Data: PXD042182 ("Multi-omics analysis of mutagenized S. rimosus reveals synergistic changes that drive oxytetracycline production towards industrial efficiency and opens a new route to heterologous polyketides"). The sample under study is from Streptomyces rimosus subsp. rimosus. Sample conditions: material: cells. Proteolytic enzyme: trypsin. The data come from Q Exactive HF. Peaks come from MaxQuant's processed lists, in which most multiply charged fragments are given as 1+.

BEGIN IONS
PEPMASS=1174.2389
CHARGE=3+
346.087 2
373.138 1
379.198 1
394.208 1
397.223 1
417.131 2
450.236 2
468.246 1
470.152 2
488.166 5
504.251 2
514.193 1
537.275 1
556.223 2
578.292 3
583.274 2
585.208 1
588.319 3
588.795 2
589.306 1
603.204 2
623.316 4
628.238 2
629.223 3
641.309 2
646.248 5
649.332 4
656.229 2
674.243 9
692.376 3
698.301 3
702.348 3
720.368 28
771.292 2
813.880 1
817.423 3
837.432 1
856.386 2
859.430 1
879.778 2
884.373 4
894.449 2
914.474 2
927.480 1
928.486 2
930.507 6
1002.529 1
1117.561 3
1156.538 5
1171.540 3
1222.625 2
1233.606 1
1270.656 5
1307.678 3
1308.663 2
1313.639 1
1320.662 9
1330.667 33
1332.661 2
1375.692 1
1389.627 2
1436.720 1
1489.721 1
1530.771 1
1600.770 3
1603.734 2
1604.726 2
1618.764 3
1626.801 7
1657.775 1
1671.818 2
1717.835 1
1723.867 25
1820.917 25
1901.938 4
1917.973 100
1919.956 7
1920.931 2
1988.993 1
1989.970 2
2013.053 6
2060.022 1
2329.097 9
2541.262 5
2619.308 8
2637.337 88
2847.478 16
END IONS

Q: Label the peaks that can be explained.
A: 504.251 y(5) | 641.309 y(6) | 837.432 y(8) | 894.449 y(9) | 588.795 y(12)^2 | 1233.606 y(13) | 1330.667 y(14) | 1626.801 y(17) | 1723.867 y(18) | 1820.917 y(19) | 1917.973 y(20) | 1988.993 y(21) | 2060.022 y(22) | 1270.656 y(27)^2 | 2637.337 y(28) | 1375.692 y(29)^2 | 2847.478 y(30) | 373.138 b(4) | 488.166 b(5) | 674.243 b(6) | 771.292 b(7) | 884.373 b(8) | 1603.734 b(16) | 1313.639 y(14)-NH3 | 2329.097 y(25)-NH3 | 2619.308 y(28)-H2O | 470.152 b(5)-H2O | 656.229 b(6)-H2O | 646.248 a(6) | 856.386 a(8) | 346.087 internal-DDD | 379.198 internal-PPPS | 394.208 internal-PPAQ | 397.223 internal-WPL | 450.236 internal-PPPSA | 514.193 internal-DDWP | 578.292 internal-PPPSAQ | 1604.726 b(16) iso1

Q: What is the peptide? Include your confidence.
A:
1. AADDDWPLPPPSAQAAPPPPAQPGPQGGPVHSQGGR (0.99)